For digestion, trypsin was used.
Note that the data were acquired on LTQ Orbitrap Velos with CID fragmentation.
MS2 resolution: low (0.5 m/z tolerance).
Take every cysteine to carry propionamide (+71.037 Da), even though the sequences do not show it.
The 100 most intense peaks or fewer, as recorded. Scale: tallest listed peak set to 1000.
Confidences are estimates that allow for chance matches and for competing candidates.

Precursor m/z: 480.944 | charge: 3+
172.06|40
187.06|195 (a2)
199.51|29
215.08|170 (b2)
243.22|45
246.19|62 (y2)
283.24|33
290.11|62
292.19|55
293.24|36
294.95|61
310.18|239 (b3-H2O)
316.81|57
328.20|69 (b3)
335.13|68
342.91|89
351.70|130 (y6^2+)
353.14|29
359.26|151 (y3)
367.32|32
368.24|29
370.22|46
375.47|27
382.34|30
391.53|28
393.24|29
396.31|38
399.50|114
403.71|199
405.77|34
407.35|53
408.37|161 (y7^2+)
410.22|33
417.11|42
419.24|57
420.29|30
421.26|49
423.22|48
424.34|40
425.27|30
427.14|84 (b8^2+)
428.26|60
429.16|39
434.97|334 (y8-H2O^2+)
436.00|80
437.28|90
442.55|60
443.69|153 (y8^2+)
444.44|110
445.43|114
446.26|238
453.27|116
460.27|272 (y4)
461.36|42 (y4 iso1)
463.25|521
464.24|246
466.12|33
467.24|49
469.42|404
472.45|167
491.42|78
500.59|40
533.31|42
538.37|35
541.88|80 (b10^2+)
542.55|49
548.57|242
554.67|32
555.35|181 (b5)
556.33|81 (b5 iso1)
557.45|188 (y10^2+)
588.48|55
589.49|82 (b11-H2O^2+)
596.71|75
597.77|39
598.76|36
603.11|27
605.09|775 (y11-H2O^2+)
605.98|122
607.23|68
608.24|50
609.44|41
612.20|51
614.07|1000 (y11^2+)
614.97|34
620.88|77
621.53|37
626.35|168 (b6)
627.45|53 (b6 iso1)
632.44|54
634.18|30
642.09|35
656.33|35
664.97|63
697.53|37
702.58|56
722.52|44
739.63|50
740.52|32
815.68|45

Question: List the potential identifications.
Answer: DVINLALNQTLAR (0.99)

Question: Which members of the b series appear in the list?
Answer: b2, b3, b5, b6, b8 and b10.